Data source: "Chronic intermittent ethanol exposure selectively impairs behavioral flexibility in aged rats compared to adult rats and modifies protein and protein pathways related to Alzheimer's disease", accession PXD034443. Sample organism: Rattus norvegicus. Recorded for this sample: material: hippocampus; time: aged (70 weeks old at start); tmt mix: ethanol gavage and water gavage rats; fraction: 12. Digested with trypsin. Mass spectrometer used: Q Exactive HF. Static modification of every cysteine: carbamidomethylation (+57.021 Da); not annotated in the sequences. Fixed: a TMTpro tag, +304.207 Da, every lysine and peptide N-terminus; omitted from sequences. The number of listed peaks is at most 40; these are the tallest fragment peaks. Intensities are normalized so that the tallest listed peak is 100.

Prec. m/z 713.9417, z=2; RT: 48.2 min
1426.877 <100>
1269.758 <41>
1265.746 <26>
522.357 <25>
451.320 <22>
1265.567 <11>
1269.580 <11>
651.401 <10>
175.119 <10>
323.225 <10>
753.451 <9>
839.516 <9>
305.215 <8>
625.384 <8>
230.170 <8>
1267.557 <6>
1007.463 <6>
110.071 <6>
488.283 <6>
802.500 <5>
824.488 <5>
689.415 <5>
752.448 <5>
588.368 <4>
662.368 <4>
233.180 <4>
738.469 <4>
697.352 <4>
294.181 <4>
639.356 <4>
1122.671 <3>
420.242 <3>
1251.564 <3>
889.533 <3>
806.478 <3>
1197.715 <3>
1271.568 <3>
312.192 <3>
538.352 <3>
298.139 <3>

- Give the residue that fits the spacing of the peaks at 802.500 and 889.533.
  The residue mass of serine (S) is 87.032, which matches the gap of 87.033.

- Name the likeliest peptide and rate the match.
  PSVTISSK
Probability correct: 0.99

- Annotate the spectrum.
  1426.877 is precursor; 451.320 is y1; 839.516 is y5; 305.215 is whole tag; 625.384 is y3; 802.500 is b5; 689.415 is b4; 588.368 is b3; 738.469 is y4; 889.533 is b6; 538.352 is y2

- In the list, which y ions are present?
  y1, y2, y3, y4 and y5.